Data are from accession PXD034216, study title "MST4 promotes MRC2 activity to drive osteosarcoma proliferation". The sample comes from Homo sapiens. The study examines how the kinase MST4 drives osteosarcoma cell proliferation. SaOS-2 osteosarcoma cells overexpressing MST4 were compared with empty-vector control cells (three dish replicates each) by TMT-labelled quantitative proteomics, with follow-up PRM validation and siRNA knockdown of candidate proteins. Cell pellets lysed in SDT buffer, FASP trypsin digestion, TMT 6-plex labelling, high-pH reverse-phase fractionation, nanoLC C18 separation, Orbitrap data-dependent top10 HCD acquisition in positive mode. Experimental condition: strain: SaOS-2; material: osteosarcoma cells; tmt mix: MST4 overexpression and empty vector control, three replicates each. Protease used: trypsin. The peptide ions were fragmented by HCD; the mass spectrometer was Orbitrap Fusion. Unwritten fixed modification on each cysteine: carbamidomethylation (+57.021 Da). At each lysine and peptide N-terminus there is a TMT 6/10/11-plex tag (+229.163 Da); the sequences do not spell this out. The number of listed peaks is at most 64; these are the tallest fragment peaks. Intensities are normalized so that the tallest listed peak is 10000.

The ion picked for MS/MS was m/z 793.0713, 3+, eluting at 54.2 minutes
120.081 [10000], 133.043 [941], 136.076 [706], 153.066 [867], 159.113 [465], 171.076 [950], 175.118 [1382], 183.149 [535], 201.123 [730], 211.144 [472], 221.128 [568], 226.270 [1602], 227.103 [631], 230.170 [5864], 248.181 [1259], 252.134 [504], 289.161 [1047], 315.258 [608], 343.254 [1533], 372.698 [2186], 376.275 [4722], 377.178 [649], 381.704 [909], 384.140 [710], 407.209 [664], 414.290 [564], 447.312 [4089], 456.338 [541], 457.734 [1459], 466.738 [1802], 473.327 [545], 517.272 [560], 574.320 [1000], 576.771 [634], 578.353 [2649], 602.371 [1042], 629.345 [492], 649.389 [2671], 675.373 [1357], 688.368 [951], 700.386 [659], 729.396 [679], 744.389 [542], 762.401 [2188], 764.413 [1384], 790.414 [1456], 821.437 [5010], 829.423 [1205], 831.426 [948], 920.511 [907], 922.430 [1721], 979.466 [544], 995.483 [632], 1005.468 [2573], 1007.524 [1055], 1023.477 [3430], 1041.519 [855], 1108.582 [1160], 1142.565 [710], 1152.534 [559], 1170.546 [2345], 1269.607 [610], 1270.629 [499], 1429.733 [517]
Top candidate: LACTSCTFVTSVGDAMAK (secure, 99%)
Elemental formula: C95[13C]8H171N23[15N]2O32S3
Precursor error: +1.2 ppm
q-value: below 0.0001
Protein match: Pogo transposable element with ZNF domain (POGZ, Q7Z3K3)
Protein positions: 815-832
Species: Homo sapiens
Residues whose order the peaks leave open: T10-S11
Marked peaks:
120.08 → imm. F
133.04 → imm. C(cam)
201.12 → int VT
230.17 → whole tag
315.26 → a1+
343.25 → b1+
376.28 → y1+
414.29 → b2+
447.31 → y2+
574.32 → b3+
578.35 → y3+
649.39 → y4+
675.37 → b4+
744.39 → b5-H2O+
762.40 → b5+
764.41 → y5+
821.44 → y6+
920.51 → y7+
922.43 → b6+
995.48 → a7+
1005.47 → b7-H2O+
1023.48 → b7+
1108.58 → y9+
1152.53 → b8-H2O+
1170.55 → b8+
1269.61 → b9+